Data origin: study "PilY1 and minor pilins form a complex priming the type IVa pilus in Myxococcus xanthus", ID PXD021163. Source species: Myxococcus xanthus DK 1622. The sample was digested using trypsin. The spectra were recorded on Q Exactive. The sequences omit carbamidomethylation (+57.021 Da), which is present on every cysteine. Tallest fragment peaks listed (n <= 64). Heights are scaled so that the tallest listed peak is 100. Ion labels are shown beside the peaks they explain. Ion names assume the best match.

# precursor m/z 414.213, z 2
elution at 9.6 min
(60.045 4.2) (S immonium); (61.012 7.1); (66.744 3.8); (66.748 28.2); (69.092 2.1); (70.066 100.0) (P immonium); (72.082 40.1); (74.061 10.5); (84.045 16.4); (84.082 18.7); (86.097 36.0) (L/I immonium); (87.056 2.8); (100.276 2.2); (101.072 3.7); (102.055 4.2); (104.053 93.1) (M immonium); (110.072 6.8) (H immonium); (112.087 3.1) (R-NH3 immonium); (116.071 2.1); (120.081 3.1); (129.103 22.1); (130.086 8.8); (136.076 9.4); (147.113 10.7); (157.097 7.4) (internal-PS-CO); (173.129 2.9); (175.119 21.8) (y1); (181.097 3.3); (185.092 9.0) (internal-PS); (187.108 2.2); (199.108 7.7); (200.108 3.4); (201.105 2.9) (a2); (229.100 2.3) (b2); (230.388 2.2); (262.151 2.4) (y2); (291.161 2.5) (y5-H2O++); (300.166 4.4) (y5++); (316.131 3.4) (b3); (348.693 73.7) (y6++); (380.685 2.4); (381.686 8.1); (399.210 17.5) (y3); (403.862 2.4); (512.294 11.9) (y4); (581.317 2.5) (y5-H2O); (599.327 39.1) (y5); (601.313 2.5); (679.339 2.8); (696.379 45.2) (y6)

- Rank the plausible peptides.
  #1 MPSLHSR (99%)

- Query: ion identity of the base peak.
  That's P immonium at m/z 70.066, in other words the immonium ion of proline.

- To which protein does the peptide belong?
  Lipoprotein (MXAN_2525, Q1D9C9), residues 124 to 130.

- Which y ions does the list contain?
  y1, y2, y3, y4, y5 and y6.